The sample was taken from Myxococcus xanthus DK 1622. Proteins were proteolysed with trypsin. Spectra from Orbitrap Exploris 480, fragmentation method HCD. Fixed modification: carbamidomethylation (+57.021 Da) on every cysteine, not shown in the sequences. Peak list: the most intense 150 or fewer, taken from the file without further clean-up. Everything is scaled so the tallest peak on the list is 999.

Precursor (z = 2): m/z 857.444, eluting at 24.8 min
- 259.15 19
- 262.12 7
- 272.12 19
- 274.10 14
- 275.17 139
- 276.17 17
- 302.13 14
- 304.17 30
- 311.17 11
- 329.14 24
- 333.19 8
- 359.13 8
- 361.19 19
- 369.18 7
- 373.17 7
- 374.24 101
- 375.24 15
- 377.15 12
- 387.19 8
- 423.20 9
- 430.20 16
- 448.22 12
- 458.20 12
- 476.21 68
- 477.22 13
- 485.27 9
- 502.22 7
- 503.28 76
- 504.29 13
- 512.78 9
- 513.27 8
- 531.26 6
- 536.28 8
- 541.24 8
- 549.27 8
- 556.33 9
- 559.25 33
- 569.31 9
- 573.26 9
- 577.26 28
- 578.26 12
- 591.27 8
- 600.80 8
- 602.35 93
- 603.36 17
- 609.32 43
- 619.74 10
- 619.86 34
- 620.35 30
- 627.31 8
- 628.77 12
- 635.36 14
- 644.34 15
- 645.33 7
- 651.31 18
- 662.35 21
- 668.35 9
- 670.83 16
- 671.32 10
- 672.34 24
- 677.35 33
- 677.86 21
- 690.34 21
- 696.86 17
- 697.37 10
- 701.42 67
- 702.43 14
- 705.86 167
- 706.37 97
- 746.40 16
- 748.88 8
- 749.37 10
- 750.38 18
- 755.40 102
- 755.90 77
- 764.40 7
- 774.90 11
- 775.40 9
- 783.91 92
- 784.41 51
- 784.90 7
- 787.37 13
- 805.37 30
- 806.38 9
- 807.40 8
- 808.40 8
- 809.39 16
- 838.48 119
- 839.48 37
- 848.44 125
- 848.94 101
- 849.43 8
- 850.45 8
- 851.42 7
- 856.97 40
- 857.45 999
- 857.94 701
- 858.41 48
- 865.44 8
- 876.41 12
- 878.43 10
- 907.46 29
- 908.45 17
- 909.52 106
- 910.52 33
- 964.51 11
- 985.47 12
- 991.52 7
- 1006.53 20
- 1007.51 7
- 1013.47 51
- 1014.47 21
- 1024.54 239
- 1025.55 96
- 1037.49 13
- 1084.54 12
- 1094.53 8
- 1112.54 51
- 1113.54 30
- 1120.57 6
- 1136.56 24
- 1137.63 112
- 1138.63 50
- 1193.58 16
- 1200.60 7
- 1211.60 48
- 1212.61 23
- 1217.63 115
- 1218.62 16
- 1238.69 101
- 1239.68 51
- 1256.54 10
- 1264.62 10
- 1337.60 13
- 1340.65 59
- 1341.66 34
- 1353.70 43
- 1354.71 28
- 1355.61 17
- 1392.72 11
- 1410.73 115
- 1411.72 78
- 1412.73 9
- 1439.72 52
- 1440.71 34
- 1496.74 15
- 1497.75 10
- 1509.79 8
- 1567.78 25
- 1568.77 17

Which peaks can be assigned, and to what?
y3 +GAK 275.17
y4 +V 374.24
y5 +E 503.28
y6 +V 602.35
y7 +V 701.42
y8 +H 838.48
y9 +A 909.52
y10 +D 1024.54
y10^2+ 512.78
y11 +I 1137.63
y11^2+ 569.31
y13 +DT 1353.70
y13^2+ 677.35
y14 +G 1410.73
y14^2+ 705.86
y15 +V 1509.79
y15^2+ 755.40
y16^2+ +G 783.91
b3 +FGV 304.17
b4 +G 361.19
b5 +D 476.21
b6 +T 577.26
b7 +I 690.34
b8 +D 805.37
b9 +A 876.41
b10 +H 1013.47
b11 +V 1112.54
b12 +V 1211.60
b13 +E 1340.65
b13^2+ 670.83
b14 +V 1439.72
b15 +G 1496.74
b15^2+ 748.88
b16 +A 1567.78
y5-18 485.27
y10-18 1006.53
y10-17 1007.51
y13-18^2+ 668.35
y14-18 1392.72
y14-18^2+ 696.86
y15-18^2+ 746.40
y16-18^2+ 774.90
b5-18 458.20
b6-18 559.25
b7-18 672.34
b8-18 787.37
b11-18 1094.53
a4 333.19
a5 448.22
a6 549.27
a7 662.35
a10 985.47
a11 1084.54
a14 1411.72
p-18^2+ 848.44
p^2+ 857.45
internal VGD 272.12
internal GDT 274.10
internal GVGD 329.14
internal VGDT 373.17
internal DAHV 423.20
y3 iso1 276.17
y4 iso1 375.24
b5 iso1 477.22
y6 iso1 603.36
b13^2+ iso1 671.32
y13^2+ iso1 677.86
y14-18^2+ iso1 697.37
y7 iso1 702.43
y14^2+ iso1 706.37
y15^2+ iso1 755.90
y16-18^2+ iso1 775.40
y16^2+ iso1 784.41
b8 iso1 806.38
y8 iso1 839.48
p-18^2+ iso1 848.94
p^2+ iso1 857.94
y9 iso1 910.52
b10 iso1 1014.47
y10 iso1 1025.55
b11 iso1 1113.54
y11 iso1 1138.63
b12 iso1 1212.61
b13 iso1 1341.66
y13 iso1 1354.71
a14 iso1 1412.73
b15 iso1 1497.75
b16 iso1 1568.77

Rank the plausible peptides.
{"FGVGDTIDAHVVEVGAK": "firm, 99%"}
Likely co-fragmented peptide: GTGMNHDGASGGLTVPNVGAQEALYR, 3+, precursor 858.08. Ions: y7 850.45, y8 907.46, y10 1120.57, y11 1217.63, b14 1256.54